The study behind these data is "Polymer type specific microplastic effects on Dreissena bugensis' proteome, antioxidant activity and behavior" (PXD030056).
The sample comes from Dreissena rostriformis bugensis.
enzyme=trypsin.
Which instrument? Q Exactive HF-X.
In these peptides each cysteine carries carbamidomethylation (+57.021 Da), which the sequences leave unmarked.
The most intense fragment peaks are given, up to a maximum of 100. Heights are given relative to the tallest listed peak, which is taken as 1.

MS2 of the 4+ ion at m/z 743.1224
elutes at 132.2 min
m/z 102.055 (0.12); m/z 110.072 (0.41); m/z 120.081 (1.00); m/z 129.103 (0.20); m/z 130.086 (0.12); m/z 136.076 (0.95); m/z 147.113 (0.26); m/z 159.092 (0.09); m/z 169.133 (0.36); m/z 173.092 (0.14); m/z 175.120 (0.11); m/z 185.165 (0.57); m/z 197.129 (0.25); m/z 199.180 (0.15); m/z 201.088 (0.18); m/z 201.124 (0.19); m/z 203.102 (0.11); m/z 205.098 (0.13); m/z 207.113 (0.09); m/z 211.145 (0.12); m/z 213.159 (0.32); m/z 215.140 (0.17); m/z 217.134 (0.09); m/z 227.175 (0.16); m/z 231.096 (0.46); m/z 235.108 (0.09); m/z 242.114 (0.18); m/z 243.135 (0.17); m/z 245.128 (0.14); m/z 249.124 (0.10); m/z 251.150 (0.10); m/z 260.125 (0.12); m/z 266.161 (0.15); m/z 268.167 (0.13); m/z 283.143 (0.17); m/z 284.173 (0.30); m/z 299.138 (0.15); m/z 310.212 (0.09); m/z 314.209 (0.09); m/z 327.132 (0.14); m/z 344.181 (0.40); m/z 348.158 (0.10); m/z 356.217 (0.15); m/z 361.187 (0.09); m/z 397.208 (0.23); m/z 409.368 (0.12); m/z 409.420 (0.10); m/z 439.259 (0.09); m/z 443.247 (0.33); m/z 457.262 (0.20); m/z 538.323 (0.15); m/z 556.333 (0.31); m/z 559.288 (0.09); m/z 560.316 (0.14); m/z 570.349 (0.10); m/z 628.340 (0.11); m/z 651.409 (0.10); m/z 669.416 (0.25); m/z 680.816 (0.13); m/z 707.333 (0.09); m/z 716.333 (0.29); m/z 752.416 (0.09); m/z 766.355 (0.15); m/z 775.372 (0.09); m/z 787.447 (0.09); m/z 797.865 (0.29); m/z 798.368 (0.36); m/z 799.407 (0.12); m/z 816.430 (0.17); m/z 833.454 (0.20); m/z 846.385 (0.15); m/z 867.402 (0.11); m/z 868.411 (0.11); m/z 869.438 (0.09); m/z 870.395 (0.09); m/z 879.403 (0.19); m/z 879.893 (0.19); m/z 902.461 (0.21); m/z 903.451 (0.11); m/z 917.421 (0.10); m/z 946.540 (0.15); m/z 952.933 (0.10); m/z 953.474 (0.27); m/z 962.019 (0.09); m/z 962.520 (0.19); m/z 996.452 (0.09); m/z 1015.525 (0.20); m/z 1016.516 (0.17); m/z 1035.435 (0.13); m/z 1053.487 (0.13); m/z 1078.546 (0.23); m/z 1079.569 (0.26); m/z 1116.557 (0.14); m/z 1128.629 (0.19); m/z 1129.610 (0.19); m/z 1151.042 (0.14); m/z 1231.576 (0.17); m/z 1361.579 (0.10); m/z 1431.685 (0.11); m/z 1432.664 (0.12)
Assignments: 120.081 (immonium F), 136.076 (immonium Y), 185.165 (a2), 110.072 (immonium H), 344.181 (int(TEI)), 798.368 (y12 2+ iso1), 443.247 (b4), 213.159 (b2), 556.333 (b5), 284.173 (y2), 797.865 (y12 2+), 716.333 (y11 2+), 147.113 (y1), 669.416 (b6), 397.208 (int(PVAE)), 129.103 (y1-H2O), 457.262 (int(TEIL)), 879.403 (y13 2+), 1231.576 (y9), 816.430 (y6), 538.323 (b5-H2O), 356.217 (int(EIL)), 266.161 (y2-H2O), 1151.042 (y18 2+), 560.316 (y4), 1116.557 (y8), 680.816 (y10 2+), 268.167 (int(PVA)), 799.407 (y6-NH3), 102.055 (immonium E), 130.086 (y1-NH3), 1431.685 (y11), 952.933 (y14 2+), 651.409 (b6-H2O), 314.209 (b3), 707.333 (y11-H2O 2+), 310.212 (int(LPV)), 870.395 (y13-H2O 2+)
Likeliest peptide: IVTEILPVAEFYYAEDYHQQYLHK (99%)
PTMs: none; Chemical formula: C141H201N31O40; Monoisotopic mass: 2968.4647 Da; Cleavages seen: 16 of 23